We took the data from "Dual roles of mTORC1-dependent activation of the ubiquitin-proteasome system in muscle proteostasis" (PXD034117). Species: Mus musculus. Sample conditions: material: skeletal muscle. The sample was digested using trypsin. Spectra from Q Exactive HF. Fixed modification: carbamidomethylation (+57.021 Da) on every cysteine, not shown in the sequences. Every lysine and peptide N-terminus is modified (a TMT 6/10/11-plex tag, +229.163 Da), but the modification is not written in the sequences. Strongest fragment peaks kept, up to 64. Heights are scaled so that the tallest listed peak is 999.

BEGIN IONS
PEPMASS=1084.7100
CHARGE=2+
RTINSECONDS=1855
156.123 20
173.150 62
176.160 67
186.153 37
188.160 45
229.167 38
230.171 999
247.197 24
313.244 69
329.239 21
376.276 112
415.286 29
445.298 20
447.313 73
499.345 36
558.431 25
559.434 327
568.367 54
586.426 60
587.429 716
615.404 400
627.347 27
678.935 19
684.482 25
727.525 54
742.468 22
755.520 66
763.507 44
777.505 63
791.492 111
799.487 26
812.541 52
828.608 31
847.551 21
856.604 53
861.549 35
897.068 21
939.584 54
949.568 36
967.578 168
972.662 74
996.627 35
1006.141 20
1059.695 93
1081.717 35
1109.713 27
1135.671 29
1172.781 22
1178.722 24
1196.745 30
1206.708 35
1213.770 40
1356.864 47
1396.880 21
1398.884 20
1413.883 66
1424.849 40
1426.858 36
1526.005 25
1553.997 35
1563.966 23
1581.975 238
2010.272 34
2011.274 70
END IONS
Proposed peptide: KPAGPSISKPAAK
How sure: 0.99
Modified residues: only the fixed ones
Monoisotopic mass: 2167.3864 Da
Mass error: +8.8 ppm
Backbone bonds with an ion: 10 of 12
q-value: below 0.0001
Protein match: Myosin light chain 6B (Myl6b, Q8CI43)
Precursor neutral mass: 2167.405 Da
What each peak is:
230.171  intact tag
587.429  b1
615.404  y4
559.434  a1
1581.975  y12
376.276  y1
791.492  y12^2+
1059.695  y6
972.662  y5
447.313  y2
755.520  b3
1413.883  y10
777.505  b9^2+
727.525  a3
812.541  b4
1356.864  y9
861.549  b11^2+
996.627  b6
1081.717  a7
1553.997  b9
1196.745  b8
1109.713  b7
1526.005  a9
684.482  b2
1178.722  b8-H2O
1563.966  y12-H2O
742.468  int PSISK
1172.781  y7
897.068  b12^2+
445.298  int SK
678.935  y9^2+